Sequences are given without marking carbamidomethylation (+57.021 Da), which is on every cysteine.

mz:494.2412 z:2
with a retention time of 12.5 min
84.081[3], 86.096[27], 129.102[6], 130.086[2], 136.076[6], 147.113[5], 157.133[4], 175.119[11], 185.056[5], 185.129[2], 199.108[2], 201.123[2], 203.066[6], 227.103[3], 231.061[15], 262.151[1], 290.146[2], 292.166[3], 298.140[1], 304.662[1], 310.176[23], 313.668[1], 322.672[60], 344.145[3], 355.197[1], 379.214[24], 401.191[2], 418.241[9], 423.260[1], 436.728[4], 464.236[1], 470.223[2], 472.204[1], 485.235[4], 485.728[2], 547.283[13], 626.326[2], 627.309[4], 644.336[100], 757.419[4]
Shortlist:
1. DDLPEKDR 0.99
Modified residues: none
Precursor error: +1.0 ppm
Bond coverage: 7 of 7
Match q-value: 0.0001
Observed mass: 986.468 Da
Residues whose order the peaks leave open: none
Peak identities:
644.336  y5
322.672  y5++
86.096  immonium L/I
379.214  y6++
231.061  b2
547.283  y4
175.119  y1
418.241  y3
203.066  a2
757.419  y6
436.728  y7++
485.235  p-H2O++
627.309  y5-NH3
344.145  b3
227.103  int PE
84.081  immonium K-NH3
470.223  int PEKD
290.146  y2
485.728  p-NH3++
199.108  int PE-CO
626.326  y5-H2O
355.197  int PEK
313.668  y5-H2O++

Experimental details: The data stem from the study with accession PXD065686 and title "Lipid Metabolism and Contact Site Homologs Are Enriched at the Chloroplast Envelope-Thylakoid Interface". Sample origin: Lathyrus oleraceus. The peptides come from proteins digested with trypsin. The experiment used Orbitrap Eclipse as its mass spectrometer.